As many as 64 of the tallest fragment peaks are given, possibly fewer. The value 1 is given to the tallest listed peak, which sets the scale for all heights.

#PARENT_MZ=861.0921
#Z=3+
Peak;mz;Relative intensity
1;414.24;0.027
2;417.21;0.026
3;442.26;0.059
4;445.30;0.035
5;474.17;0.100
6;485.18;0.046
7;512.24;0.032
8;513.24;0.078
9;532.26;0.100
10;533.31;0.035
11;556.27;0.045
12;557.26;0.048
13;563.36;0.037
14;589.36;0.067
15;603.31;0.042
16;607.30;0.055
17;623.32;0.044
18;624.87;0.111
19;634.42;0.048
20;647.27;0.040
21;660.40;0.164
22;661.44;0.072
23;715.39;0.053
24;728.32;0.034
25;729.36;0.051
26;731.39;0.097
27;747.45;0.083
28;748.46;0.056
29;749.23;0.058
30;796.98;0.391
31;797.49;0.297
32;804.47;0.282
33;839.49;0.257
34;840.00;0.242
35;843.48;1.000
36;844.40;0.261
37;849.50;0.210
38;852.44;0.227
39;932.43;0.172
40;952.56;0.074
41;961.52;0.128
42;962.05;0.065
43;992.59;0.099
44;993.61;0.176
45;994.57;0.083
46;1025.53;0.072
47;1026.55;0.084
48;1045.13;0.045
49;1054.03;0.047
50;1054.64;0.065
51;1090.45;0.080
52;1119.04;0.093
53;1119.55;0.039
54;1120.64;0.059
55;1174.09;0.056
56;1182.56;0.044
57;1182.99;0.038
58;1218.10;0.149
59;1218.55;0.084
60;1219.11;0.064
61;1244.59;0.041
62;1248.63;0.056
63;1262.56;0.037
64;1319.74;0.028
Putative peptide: AAVSTLLQHAGAGAAGDGTGAGSGAGEQAK
Conf.: almost certain
PTMs: none
Intensity explained: 31%
Cleavages seen: 15 of 29
Neutral mass: 2580.254 Da
Termini: one end was not made by the enzyme
Order taken from the database: A1-A10, G11-A12, G16-D17, G18-T19, G20-A21, E27-Q28
Ions assigned:
532.26: y5
533.31: y5 iso1
589.36: b13^2+
603.31: y6
624.87: b14^2+
660.40: y7
661.44: y7 iso1
729.36: y8-H2O
731.39: y18^2+
747.45: y8
804.47: y9
932.43: y11
961.52: b23^2+
992.59: b10
1025.53: b25^2+
1054.03: b26^2+
1090.45: y13
1120.64: b12
1182.56: b28^2+
1218.10: b29^2+
1244.59: y15-H2O
1248.63: b14
1262.56: y15
1319.74: b15

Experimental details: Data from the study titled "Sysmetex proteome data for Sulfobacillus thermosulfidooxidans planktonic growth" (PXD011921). Recorded for this sample: organism: Sulfobacillus thermosulfidooxidans; strain: DSM 9293; genome: GCF_900176145.1; material: planktonic cells. Protein cleavage by trypsin. Instrument of acquisition: LTQ Orbitrap Elite. Fragment m/z values are accurate only to about 0.5.